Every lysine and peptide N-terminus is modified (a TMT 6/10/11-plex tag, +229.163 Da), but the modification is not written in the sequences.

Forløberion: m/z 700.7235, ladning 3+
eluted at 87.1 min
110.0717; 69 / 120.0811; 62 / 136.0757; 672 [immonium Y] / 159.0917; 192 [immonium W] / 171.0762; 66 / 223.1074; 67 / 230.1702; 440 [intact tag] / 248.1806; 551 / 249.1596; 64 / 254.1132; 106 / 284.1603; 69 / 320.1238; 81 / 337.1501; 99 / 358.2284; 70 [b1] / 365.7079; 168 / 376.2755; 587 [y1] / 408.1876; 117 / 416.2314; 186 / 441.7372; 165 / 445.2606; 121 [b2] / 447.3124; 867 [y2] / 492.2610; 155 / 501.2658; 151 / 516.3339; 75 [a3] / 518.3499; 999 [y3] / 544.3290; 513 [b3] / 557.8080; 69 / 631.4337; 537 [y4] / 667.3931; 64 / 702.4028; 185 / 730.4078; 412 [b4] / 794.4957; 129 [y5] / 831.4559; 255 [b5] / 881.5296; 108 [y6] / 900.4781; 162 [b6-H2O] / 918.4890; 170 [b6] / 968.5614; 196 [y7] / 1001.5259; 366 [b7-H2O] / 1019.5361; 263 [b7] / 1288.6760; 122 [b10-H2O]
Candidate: QSVWTSTISSYLAAK
Confidence in the match: confident
Other possibilities: none
Modifications: only the fixed ones | Precursor mass error: -8.6 ppm | Intensity explained: 74% | Bonds covered: 14 of 14 | Protein match: Dihydropteridine reductase (QDPR, A0A9L0RPX9) | Location: 108-122 | Protein's organism: Equus caballus | Neutral mass: 2099.149 Da

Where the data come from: The material is from Equus caballus. Conditions of this sample: strain: Warmblood; material: gluteus medius muscle; mixed groups: myofibrillar myopathy and control horses in one TMT10 set; extract: RIPA buffer protein extract, tryptic peptides. Enzymatic digestion was performed using trypsin. MS used: Q Exactive HF.